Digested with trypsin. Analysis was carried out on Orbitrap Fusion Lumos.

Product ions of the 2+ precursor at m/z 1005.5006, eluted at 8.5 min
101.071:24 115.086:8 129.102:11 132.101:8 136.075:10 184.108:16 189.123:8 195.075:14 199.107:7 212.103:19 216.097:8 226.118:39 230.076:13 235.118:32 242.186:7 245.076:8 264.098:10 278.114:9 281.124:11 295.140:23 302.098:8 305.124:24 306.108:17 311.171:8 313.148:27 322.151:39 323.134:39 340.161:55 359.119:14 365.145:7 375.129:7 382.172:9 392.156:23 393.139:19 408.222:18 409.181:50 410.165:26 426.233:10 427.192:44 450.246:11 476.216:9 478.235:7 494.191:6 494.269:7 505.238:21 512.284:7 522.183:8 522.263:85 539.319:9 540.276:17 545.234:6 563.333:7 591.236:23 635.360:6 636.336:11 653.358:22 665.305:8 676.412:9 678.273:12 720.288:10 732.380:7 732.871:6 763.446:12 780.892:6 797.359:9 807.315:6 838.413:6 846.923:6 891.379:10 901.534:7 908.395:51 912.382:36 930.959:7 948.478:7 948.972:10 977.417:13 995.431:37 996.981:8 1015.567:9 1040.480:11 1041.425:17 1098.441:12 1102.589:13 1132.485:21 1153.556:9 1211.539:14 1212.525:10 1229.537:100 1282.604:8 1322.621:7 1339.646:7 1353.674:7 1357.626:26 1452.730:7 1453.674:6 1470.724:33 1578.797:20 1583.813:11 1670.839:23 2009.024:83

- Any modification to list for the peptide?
  Negative.

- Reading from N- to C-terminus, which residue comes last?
  L/I, that is, leucine or isoleucine.

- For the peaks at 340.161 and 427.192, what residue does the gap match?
  The match is serine (S): gap 87.031, residue mass 87.032.

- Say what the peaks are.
  132.10	y1
189.12	y2
908.40	y8
995.43	y9
1132.49	y10
1229.54	y11
1357.63	y12
1470.72	y13
1583.81	y14
1670.84	y15
948.48	y17^2
212.10	b2
340.16	b3
427.19	b4
540.28	b5
653.36	b6
1015.57	b9
1102.59	b10
732.38	b13^2
846.92	b15^2
891.38	y8-17
977.42	y9-18
1211.54	y11-18
1212.53	y11-17
1453.67	y13-17
195.08	b2-17
322.15	b3-18
323.13	b3-17
409.18	b4-18
410.17	b4-17
522.26	b5-18
636.34	b6-17
763.45	b7-18
780.89	b14-17^2
838.41	b15-17^2
184.11	a2
512.28	a5
996.98	parent-17^2
199.11	internal-PT
216.10	internal-QS
226.12	internal-PQ
230.08	internal-ND
235.12	internal-PH
242.19	internal-LK
245.08	internal-DE
278.11	internal-YN
295.14	internal-PQS-18
302.10	internal-DEG
313.15	internal-PQS
359.12	internal-NDE
393.14	internal-YND
426.23	internal-PQSI
450.25	internal-KPHS
476.22	internal-PTYN
522.18	internal-YNDE
539.32	internal-PQSIL
591.24	internal-PTYND
101.07	imm. Q
136.08	imm. Y
948.97	y17^2+i

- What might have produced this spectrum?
  1. NPQSILKPHSPTYNDEGL | 99%

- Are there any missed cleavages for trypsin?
  None were missed.

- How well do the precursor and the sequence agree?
  The calculated value is m/z 1005.5000, and the resulting error is +0.6 ppm.

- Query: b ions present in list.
  b2, b3, b4, b5, b6, b9, b10, b13 and b15.

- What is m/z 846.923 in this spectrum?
  The identity of the m/z 846.923 peak is b15^2: the first 15 residues (NPQSILKPHSPTYND), charge 2+.